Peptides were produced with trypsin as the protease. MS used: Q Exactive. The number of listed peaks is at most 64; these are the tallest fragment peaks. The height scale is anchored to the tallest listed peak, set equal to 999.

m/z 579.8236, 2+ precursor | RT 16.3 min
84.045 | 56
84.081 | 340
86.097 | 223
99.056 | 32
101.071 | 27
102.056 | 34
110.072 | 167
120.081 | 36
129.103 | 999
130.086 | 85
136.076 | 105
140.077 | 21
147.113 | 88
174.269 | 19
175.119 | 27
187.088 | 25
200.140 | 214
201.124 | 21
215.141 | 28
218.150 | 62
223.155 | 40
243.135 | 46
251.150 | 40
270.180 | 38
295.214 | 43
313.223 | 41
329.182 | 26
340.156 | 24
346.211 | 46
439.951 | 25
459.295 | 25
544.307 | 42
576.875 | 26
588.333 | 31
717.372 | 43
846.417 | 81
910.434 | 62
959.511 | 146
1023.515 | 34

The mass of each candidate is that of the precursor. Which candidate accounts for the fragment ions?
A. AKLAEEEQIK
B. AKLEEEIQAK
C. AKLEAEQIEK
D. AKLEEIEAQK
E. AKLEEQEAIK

Chosen: B (AKLEEEIQAK).

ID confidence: high
Marked peaks: 84.045 = immonium E-H2O, 84.081 = immonium K-NH3, 86.097 = immonium L/I, 101.071 = immonium Q, 102.056 = immonium E, 129.103 = y1-H2O, 130.086 = y1-NH3, 147.113 = y1, 200.140 = b2, 201.124 = y2-NH3, 218.150 = y2, 295.214 = b3-H2O, 313.223 = b3, 329.182 = y3-NH3, 346.211 = y3, 459.295 = y4, 544.307 = y9^2, 588.333 = y5, 717.372 = y6, 846.417 = y7, 959.511 = y8